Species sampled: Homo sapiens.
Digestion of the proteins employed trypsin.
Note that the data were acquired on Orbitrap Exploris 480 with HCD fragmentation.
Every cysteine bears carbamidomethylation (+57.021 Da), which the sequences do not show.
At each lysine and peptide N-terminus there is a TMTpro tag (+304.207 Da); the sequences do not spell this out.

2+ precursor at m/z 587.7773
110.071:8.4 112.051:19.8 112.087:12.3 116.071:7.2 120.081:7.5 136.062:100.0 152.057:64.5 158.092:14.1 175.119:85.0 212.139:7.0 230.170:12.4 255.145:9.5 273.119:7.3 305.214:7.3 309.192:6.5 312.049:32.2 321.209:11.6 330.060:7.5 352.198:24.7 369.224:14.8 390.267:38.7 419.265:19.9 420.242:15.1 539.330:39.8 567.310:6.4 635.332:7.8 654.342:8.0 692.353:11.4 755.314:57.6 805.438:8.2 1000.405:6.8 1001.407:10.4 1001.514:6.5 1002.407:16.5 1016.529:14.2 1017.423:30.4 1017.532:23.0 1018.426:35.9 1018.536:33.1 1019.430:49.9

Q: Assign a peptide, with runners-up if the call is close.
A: DFSCADR
Certainty: 99%

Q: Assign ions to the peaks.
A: {"175.119": "y1", "755.314": "y6", "420.242": "b1", "567.310": "b2", "654.342": "b3", "158.092": "y1-NH3", "273.119": "y2-NH3", "112.087": "imm. R-NH3", "120.081": "imm. F", "305.214": "tag ion"}
Apparently also in the isolation window: SQDGLPPR, charge 2, m/z 587.33; its peaks: y3 369.224, y5 539.330, b3 635.332, b4 692.353, b5 805.438